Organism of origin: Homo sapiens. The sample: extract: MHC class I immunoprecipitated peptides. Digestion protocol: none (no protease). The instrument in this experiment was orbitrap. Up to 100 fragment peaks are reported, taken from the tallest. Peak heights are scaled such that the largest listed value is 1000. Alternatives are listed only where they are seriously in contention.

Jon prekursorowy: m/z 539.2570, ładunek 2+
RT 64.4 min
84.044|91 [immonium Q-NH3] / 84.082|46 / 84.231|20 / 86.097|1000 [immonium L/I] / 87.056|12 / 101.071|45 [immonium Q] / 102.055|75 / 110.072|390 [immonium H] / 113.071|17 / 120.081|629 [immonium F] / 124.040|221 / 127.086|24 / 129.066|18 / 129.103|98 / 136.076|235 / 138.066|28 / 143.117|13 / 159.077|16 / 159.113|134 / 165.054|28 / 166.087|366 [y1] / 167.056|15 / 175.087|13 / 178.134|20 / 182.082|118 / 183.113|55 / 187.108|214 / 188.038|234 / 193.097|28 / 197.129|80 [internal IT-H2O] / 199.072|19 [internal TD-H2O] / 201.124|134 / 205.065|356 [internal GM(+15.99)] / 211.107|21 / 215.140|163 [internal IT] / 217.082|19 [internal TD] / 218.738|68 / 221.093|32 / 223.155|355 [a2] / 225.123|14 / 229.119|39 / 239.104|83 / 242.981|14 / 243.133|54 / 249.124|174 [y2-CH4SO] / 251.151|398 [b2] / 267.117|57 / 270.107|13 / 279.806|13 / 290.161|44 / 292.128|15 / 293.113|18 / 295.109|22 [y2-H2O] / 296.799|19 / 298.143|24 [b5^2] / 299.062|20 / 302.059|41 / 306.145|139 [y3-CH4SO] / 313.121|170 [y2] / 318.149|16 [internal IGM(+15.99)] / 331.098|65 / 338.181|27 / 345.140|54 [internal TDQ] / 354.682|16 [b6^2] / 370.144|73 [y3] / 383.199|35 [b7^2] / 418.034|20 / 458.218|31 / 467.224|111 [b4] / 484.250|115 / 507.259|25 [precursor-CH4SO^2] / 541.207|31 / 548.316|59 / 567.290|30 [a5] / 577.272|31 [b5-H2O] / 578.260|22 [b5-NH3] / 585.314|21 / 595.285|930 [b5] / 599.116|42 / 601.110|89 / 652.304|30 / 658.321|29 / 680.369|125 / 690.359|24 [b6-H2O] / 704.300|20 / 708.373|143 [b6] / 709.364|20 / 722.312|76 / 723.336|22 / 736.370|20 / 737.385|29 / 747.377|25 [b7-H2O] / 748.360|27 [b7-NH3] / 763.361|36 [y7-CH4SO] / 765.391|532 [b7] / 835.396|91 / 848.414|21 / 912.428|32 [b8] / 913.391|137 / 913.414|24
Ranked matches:
#1 HITDQIGM(+15.99)F | 99%
Modifications: oxidation on M8 | Precursor mass error: +3.1 ppm | Explained intensity: 65% | Order not shown by the fragments: H1-I2, T3-D4